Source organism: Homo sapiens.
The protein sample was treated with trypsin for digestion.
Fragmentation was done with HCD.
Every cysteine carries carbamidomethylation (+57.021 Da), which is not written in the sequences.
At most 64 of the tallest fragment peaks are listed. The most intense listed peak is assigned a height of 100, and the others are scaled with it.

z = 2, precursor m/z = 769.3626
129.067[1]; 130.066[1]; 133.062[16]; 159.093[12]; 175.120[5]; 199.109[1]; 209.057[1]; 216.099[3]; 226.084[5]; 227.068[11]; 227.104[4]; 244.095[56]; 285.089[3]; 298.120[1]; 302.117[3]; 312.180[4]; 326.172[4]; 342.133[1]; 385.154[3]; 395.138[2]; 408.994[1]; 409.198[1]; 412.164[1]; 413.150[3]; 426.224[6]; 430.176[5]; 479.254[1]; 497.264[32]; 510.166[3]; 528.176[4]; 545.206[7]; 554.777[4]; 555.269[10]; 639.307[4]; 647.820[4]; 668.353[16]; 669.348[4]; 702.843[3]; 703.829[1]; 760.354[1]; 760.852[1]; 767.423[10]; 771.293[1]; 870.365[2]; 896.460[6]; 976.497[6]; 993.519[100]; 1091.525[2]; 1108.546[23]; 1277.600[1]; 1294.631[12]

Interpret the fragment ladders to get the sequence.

Precursor at m/z 769.3626 and 2+, hence neutral mass 1536.711 Da.

y series, read from the C-terminus, beginning at water plus a proton (19.018):
y1 175.120: +156.102 = R
y2 312.180: +137.060 = H
y3 426.224: +114.044 = N
y4 555.269: +129.045 = E
y5 668.353: +113.084 = L/I
y6 767.423: +99.070 = V
y7 896.460: +129.037 = E
y8 993.519: +97.059 = P
y9 1108.546: +115.027 = D
y10 1294.631: +186.085 = W
How far from the last y ion to MH+? 243.09 = maybe D + Q, or E + N, or G + W; order not shown

Series: b; read from: N-terminus; start: a proton (1.007):
b2 244.095: +243.088 = maybe D + Q, or E + N, or G + W; order not shown
b3 430.176: +186.081 = W
b4 545.206: +115.030 = D
b6 771.293: +226.087 = maybe E + P; order not shown
b7 870.365: +99.072 = V

Result: <243.088>WDPEVLENHR, incomplete where a mass is shown. Leu and Ile weigh the same, so both are written L.

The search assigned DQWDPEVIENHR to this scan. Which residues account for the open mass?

DQ accounts for the 243.088 gap (calc. 243.086).
Peptide mass: 1536.696 Da (calculated).

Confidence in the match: 0.99
Matched peaks: 159.093 imm. W, 175.120 y1, 199.109 PE-CO internal, 216.099 a2, 226.084 b2-H2O, 227.068 b2-NH3, 227.104 PE internal, 244.095 b2, 302.117 WD internal, 312.180 y2, 326.172 PEV internal, 342.133 DPE internal, 409.198 y3-NH3, 412.164 b3-H2O, 413.150 b3-NH3, 426.224 y3, 430.176 b3, 497.264 y8^2+, 528.176 b4-NH3, 545.206 b4, 554.777 y9^2+, 555.269 y4, 639.307 y10-NH3^2+, 647.820 y10^2+, 668.353 y5, 702.843 y11-H2O^2+, 760.354 precursor-H2O^2+, 760.852 precursor-NH3^2+, 767.423 y6, 771.293 b6, 870.365 b7, 896.460 y7, 976.497 y8-NH3, 993.519 y8, 1091.525 y9-NH3, 1108.546 y9, 1277.600 y10-NH3, 1294.631 y10